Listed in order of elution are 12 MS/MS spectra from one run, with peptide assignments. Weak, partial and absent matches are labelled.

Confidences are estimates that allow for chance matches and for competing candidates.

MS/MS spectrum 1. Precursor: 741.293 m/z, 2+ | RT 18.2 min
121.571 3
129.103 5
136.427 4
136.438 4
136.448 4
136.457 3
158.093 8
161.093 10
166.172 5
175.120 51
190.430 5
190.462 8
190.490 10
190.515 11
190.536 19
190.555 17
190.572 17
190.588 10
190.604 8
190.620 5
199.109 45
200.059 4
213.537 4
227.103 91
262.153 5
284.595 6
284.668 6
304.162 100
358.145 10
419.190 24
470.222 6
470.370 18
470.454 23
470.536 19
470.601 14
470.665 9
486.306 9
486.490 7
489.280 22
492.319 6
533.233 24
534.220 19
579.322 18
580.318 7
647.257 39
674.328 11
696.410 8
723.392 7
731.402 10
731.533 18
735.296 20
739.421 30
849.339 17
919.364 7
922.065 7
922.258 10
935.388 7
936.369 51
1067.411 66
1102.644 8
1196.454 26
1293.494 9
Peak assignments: y1 +R (175.120) | y2 +E (304.162) | y3 +D (419.190) | y4 +N (533.233) | y6 +SN[Deamidated] (735.296) | y7 +N (849.339) | y8 +S (936.369) | y9 +M (1067.411) | y10 +E (1196.454) | y11^2+ +P (647.257) | y1-NH3 (158.093) | a2 (161.093) | internal PE-CO (199.109) | internal PE (227.103) | internal PEM (358.145)
Putative peptide: TSPEMSNSN[Deamidated]NDER
Est. probability: 55%
Alternative assignments: TSPEMSNSNN[Deamidated]DER (prob. 45%)
Protein's organism: Homo sapiens | Neutral mass: 1480.571 Da

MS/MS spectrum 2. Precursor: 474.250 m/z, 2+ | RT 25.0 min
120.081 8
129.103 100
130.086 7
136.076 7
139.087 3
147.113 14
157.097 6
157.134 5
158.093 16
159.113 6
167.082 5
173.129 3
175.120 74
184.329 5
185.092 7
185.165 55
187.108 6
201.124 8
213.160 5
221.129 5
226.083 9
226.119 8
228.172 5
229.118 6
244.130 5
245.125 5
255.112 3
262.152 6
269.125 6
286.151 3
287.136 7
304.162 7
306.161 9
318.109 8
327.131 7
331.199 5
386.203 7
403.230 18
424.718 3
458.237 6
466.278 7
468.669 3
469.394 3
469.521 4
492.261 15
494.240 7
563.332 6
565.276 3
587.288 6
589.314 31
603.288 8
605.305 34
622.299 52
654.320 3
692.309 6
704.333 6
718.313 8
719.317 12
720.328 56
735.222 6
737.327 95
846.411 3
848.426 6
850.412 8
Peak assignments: y1 +R (175.120) | y2 +E (304.162) | y3 +V (403.230) | y4 +W[Oxidation] (605.305) | y5 +D (720.328) | y6 +K (848.426) | y6^2+ (424.718) | b2 +VK (228.172) | y1-NH3 (158.093) | y2-H2O (286.151) | y2-NH3 (287.136) | y3-NH3 (386.203) | y4-H2O (587.288)
Putative peptide: VKDW[Oxidation]VER
Est. probability: 75%
Alternative assignments: nothing close
Neutral mass: 946.485 Da

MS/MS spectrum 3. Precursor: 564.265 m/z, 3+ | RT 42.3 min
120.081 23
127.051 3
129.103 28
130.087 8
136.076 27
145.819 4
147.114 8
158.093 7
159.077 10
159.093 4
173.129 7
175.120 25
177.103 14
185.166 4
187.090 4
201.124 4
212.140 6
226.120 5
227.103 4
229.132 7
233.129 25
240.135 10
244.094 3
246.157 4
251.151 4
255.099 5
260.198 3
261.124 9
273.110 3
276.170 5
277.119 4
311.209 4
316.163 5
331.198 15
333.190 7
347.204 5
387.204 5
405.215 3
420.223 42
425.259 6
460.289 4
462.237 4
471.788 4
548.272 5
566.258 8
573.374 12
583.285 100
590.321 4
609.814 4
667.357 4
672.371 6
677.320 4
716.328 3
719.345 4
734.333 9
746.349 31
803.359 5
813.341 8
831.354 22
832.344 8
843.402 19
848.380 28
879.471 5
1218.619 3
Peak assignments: y1 +R (175.120) | y2 +A (246.157) | y3 +S (333.190) | y4 +S (420.223) | y5 +Y (583.285) | y6 +Y (746.349) | y7 +P (843.402) | b2 +KF (276.170) | b3 +E (405.215) | b4 +E[Methyl] (548.272) | b5 +E (677.320) | b6 +G (734.333) | b7 +N (848.380) | y1-NH3 (158.093) | y2-NH3 (229.132) | y3-NH3 (316.163) | y5-NH3 (566.258) | b3-H2O (387.204) | b6-H2O (716.328) | b7-NH3 (831.354) | internal SA (159.077) | internal PY-CO (233.129) | internal EE[Methyl]-H2O (255.099) | internal PY (261.124) | internal EE[Methyl] (273.110) | internal FE (277.119) | immonium F (120.081) | immonium Y (136.076)
Putative peptide: KFEE[Methyl]EGNPYYSSAR
Est. probability: 80%
Alternative assignments: KFEEE[Methyl]GNPYYSSAR (prob. 5%)
Protein's organism: Homo sapiens | Neutral mass: 1689.773 Da

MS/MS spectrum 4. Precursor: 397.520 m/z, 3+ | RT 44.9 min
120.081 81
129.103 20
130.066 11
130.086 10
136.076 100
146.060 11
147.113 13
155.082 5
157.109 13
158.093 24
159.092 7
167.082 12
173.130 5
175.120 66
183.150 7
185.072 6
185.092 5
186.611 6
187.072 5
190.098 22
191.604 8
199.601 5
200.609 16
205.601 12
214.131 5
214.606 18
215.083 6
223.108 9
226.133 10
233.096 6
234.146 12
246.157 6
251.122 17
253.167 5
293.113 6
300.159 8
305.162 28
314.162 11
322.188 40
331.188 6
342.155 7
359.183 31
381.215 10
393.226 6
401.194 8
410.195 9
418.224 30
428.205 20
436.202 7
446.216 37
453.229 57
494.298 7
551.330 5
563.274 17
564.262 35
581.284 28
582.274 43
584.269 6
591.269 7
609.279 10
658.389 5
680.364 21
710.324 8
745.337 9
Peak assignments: y1 +R (175.120) | y2 +F (322.188) | y3 +M (453.229) | y4 +E (582.274) | y5 +Y (745.337) | b2 +RW[Oxidation] (359.183) | b3 +S (446.216) | b4 +Y (609.279) | y1-H2O (157.109) | y1-NH3 (158.093) | y2-NH3 (305.162) | y3-NH3 (436.202) | y4-H2O (564.262) | b2-NH3 (342.155) | b3-H2O (428.205) | b3-H2O^2+ (214.606) | b4-H2O (591.269) | a2 (331.188) | a3 (418.224) | a4 (581.284) | internal YE (293.113) | immonium F (120.081) | immonium Y (136.076) | immonium W (159.092)
Putative peptide: RW[Oxidation]SYEMFR
Est. probability: 75%
Alternative assignments: nothing close
Neutral mass: 1189.538 Da

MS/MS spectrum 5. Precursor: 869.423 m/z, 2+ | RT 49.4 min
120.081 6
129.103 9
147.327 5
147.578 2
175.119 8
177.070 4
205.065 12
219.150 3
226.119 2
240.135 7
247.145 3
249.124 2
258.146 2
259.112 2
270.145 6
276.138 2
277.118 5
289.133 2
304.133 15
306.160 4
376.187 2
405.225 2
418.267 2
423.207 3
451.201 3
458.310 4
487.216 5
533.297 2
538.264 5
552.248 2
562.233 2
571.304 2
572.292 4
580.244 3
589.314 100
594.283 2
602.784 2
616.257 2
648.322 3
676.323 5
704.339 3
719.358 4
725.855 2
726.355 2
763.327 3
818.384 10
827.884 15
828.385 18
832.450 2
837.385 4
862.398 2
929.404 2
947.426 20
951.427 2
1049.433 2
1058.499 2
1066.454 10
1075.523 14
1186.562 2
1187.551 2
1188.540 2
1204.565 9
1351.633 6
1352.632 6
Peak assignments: y4 (418.267) | y5 +D (533.297) | y6 +N[+0.9840] (648.322) | y7 +A (719.358) | y8 +I (832.450) | y1-H2O (129.103) | b3-H2O (226.119) | b11-H2O (1187.551) | b11-NH3 (1188.540)
Putative peptide: VSGVEC[+71.0371]M[+15.9949]IIAN[+0.9840]DATVK
Est. probability: 85%
Alternative assignments: nothing close
Protein's organism: Homo sapiens | Neutral mass: 1736.831 Da

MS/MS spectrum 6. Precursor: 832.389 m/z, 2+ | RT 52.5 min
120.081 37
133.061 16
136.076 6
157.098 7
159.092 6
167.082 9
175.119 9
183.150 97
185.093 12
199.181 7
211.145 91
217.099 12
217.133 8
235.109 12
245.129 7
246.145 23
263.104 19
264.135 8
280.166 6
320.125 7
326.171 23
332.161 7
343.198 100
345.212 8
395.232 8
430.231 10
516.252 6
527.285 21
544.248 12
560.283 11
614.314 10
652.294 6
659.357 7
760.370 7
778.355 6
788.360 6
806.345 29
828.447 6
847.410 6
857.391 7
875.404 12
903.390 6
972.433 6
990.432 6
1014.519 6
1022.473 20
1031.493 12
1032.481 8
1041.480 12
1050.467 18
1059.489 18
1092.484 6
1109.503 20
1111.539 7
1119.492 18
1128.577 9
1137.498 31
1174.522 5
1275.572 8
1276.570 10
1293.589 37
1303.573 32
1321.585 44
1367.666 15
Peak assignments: y1 +N (133.061) | y2 +L (246.145) | y3 +P (343.198) | y4 +S (430.231) | y5 +P (527.285) | y6 +S (614.314) | y10 (1128.577) | b2 +FD (263.104) | b3 +G (320.125) | b7 (806.345) | b8 +P (903.390) | b9 +F (1050.467) | b10 +S (1137.498) | b12 +PS (1321.585) | y3-NH3 (326.171) | b10-H2O (1119.492) | b12-H2O (1303.573) | b12-H2O^2+ (652.294) | a2 (235.109) | a7 (778.355) | a8 (875.404) | a9 (1022.473) | a10 (1109.503) | a12 (1293.589) | internal SP-CO (157.098) | internal SP-H2O (167.082) | internal PL-CO (183.150) | internal SP (185.093) | internal PL (211.145) | internal PF-CO (217.133) | internal PF (245.129) | internal PFS (332.161) | internal PSPL (395.232) | immonium F (120.081)
Putative peptide: FDGSENRPFSPSPLN
Est. probability: 99%
Alternative assignments: nothing close
Explained intensity: 77% | Protein's organism: Homo sapiens | Neutral mass: 1662.763 Da | Cleavage: one end was not made by the enzyme

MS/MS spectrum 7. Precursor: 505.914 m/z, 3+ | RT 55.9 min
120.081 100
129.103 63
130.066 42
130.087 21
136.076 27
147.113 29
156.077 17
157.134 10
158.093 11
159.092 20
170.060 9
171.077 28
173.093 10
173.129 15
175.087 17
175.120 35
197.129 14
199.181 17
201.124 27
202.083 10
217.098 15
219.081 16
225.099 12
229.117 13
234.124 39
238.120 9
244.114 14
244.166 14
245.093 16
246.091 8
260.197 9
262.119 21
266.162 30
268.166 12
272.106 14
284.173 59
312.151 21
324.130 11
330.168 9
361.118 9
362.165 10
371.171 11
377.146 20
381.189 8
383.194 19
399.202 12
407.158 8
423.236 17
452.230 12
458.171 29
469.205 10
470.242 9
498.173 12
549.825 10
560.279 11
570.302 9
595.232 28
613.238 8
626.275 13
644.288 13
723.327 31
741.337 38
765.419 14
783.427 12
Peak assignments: y1 +K (147.113) | y2 +H (284.173) | y3 +N[+0.9840] (399.202) | y4 +A (470.242) | y5 +C[+71.0371] (644.288) | y6 +P (741.337) | y6^2+ (371.171) | y10^2+ (570.302) | b2 +NF (262.119) | b3 +D (377.146) | y1-H2O (129.103) | y1-NH3 (130.087) | y2-H2O (266.162) | y3-H2O (381.189) | y4-H2O (452.230) | b2-NH3 (245.093) | a2 (234.124) | internal AN[+0.9840]H (324.130) | internal DLT (330.168) | internal C[+71.0371]AN[+0.9840] (361.118) | internal PC[+71.0371]AN[+0.9840] (458.171) | internal PC[+71.0371]AN[+0.9840]H (595.232) | immonium F (120.081)
Putative peptide: NFDLTAIPC[+71.0371]AN[+0.9840]HK
Est. probability: 90%
Alternative assignments: nothing close
Protein's organism: Homo sapiens | Neutral mass: 1514.720 Da

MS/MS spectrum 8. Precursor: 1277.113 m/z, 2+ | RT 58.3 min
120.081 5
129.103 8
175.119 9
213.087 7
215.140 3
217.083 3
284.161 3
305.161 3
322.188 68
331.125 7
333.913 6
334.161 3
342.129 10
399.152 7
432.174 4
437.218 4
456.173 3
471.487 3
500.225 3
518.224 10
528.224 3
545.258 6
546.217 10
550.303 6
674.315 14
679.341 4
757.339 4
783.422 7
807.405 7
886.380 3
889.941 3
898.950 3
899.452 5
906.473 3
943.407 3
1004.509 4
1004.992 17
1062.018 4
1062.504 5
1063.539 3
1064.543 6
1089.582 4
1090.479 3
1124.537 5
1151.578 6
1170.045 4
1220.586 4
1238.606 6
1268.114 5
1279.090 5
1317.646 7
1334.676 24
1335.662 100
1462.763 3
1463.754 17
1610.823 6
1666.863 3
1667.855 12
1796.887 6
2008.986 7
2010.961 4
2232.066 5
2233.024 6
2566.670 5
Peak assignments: y1 +R (175.119) | y2 +F (322.188) | y3 +N[Deamidated] (437.218) | y4 +L (550.303) | y5 +E (679.341) | y6 +Q (807.405) | y7 +V (906.473) | y9 +GT (1064.543) | y10 +S (1151.578) | y11 +S (1238.606) | y12 +P (1335.662) | y13 +K (1463.754) | y14 +F (1610.823) | y15 +G (1667.855) | y16 +E (1796.887) | y16^2+ (898.950) | y18 +PD (2008.986) | y18^2+ (1004.992) | y19^2+ +N (1062.018) | y21^2+ +SE (1170.045) | y22^2+ +T (1220.586) | b2 +IT (215.140) | b5 +SEN (545.258) | b7 +PD (757.339) | b8 +E (886.380) | b9 +G (943.407) | b10 +F (1090.479) | b21 (2232.066) | y2-NH3 (305.161) | y12-H2O (1317.646) | y16-H2O^2+ (889.941) | b3-H2O (284.161) | parent-H2O^2+ (1268.114) | internal PD (213.087) | internal SE (217.083) | internal SEN (331.125) | internal PDE (342.129) | internal PDEG (399.152) | internal TSEN (432.174) | internal ENPD (456.173) | internal PDEGFK (674.315) | immonium F (120.081) | y16^2+ isotope (899.452)
Putative peptide: ITSENPDEGFKPSSGTVQELN[Deamidated]FR
Est. probability: 99%
Alternative assignments: nothing close
Explained intensity: 77% | Neutral mass: 2552.211 Da

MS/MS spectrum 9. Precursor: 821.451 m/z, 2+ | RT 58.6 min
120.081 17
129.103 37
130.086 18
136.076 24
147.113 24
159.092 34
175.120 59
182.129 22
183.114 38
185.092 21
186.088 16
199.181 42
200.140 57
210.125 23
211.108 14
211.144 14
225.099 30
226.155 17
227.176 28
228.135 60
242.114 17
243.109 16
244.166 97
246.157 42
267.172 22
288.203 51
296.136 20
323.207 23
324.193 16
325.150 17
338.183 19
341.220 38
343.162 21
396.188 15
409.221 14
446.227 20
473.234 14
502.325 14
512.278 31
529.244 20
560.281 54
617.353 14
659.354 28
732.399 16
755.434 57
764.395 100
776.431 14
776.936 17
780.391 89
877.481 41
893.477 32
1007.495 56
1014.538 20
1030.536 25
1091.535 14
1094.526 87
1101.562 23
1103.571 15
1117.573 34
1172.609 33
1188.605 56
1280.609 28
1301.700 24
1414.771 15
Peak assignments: y1 +R (175.120) | y2 +L (288.203) | y6 (764.395) | y7 +L (877.481) | y8 +H[Oxidation] (1030.536) | y9 +S (1117.573) | y10 +A (1188.605) | y11 +I (1301.700) | y12 +L (1414.771) | b2 +QV (228.135) | b3 +L (341.220) | b2-H2O (210.125) | b2-NH3 (211.108) | b3-H2O (323.207) | b3-NH3 (324.193) | a2 (200.140) | immonium Y (136.076)
Putative peptide: QVLIASH[Oxidation]LPSYELR
Est. probability: 60%
Alternative assignments: QVLIASHLP[Oxidation]SYELR (prob. 15%)
Neutral mass: 1640.887 Da

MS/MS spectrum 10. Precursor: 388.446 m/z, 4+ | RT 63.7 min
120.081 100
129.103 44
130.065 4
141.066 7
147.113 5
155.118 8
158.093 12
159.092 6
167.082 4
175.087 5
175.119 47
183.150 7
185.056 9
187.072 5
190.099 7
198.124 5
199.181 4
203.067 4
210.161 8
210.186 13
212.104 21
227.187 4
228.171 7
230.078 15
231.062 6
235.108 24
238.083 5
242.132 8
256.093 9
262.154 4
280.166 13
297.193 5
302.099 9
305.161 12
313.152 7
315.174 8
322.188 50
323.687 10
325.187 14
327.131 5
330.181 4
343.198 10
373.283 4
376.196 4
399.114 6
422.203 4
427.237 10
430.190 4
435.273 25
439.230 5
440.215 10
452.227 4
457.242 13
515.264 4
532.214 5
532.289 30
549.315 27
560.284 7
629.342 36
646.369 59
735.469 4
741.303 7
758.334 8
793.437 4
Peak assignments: y1 +R (175.119) | y2 +F (322.188) | y3 +L (435.273) | y4 +N (549.315) | y5 +P (646.369) | y5^2+ (323.687) | y6 +F (793.437) | b2 +KV (228.171) | b3 +N[Deamidated] (343.198) | b4 +N (457.242) | b7 +ADD (758.334) | y1-NH3 (158.093) | y2-NH3 (305.161) | y4-NH3 (532.289) | y5-NH3 (629.342) | y5-NH3^2+ (315.174) | b2-H2O (210.161) | b3-H2O (325.187) | b4-H2O (439.230) | b4-NH3 (440.215) | b6-H2O^2+ (313.152) | b7-NH3 (741.303) | internal AD (187.072) | internal DD-CO (203.067) | internal PN (212.104) | internal N[Deamidated]N (230.078) | internal DD (231.062) | internal ADD (302.099) | immonium F (120.081)
Putative peptide: KVN[Deamidated]NADDFPNLFR
Est. probability: 70%
Alternative assignments: KVNN[Deamidated]ADDFPNLFR (prob. 25%)
Protein's organism: Homo sapiens | Neutral mass: 1549.755 Da

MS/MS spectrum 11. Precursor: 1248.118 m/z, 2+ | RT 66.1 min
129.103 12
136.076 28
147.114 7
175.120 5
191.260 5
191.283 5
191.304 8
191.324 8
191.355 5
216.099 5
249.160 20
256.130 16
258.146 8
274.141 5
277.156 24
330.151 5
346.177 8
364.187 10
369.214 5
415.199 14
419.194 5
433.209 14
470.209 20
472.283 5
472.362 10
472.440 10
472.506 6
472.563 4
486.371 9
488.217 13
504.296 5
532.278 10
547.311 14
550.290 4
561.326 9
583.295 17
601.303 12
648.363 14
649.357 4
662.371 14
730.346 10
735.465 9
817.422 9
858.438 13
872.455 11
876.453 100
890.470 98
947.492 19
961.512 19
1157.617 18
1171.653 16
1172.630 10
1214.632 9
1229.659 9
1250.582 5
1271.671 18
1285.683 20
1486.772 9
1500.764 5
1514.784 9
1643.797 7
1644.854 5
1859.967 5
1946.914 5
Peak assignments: y1 +K (147.114) | y5 (547.311) | y6 +T (648.363) | y8 +PM (876.453) | y9 +A (947.492) | y11 +PL (1157.617) | y12 +G (1214.632) | y13 +G (1271.671) | y15 +TQ (1500.764) | b2 +YL (277.156) | b3 +S (364.187) | b5 +SV (550.290) | y1-H2O (129.103) | y2-H2O (258.146) | y4-H2O (472.283) | y8-H2O (858.438) | b3-H2O (346.177) | b4-H2O (433.209) | b5-H2O (532.278) | a2 (249.160) | internal SQ (216.099) | internal SSV-H2O (256.130) | internal SSV (274.141) | internal PMT (330.151) | internal PMTGT (488.217) | internal PMTGTI (601.303) | immonium Y (136.076)
Putative peptide: YLSSVSSQE[Methyl]TQGGPLAPMTGTIEK
Est. probability: 65%
Alternative assignments: YLSSVSSQETQGGPLAPMTGTIE[Methyl]K (prob. 5%)
Neutral mass: 2494.221 Da

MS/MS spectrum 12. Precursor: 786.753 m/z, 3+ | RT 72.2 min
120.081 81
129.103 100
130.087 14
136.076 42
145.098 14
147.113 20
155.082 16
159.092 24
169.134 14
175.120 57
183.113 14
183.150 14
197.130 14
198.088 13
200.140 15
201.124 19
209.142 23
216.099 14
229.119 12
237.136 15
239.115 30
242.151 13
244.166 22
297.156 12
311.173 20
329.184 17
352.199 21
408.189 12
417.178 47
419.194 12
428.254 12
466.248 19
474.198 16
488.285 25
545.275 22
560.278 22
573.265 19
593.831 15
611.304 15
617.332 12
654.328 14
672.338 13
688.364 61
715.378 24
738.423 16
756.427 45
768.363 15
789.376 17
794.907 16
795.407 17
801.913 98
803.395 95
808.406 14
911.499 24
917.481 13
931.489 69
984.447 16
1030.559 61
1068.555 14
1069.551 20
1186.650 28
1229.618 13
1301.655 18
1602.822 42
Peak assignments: y1 +R (175.120) | y4 +E[Methyl]AV (488.285) | y5 +E (617.332) | y6 +A (688.364) | y7 +D (803.395) | y8 +K (931.489) | y8^2+ (466.248) | y9 +V (1030.559) | y11 +GV (1186.650) | y11^2+ (593.831) | y15 (1602.822) | y15^2+ (801.913) | b2 +KA (200.140) | b3 +E (329.184) | b4 +V (428.254) | b7 +NTI (756.427) | b12 (1229.618) | b2-NH3 (183.113) | b3-H2O (311.173) | b7-H2O (738.423) | internal PG (155.082) | internal NT-H2O (198.088) | internal EV-CO (201.124) | internal NT (216.099) | internal EV (229.119) | internal PGFD (417.178) | internal FDGV (419.194) | internal PGFDG (474.198) | internal PGFDGV (573.265) | immonium F (120.081)
Putative peptide: KAEVNTIPGFDGVVKDAEE[Methyl]AVR
Est. probability: 85%
Alternative assignments: nothing close
Explained intensity: 59% | Protein's organism: Homo sapiens | Neutral mass: 2357.237 Da

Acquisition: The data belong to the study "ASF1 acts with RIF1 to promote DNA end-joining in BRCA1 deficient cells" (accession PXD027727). Organism(s): Homo sapiens. The digest was prepared with trypsin. Instrument used: Q Exactive HF. Fragmentation used: HCD.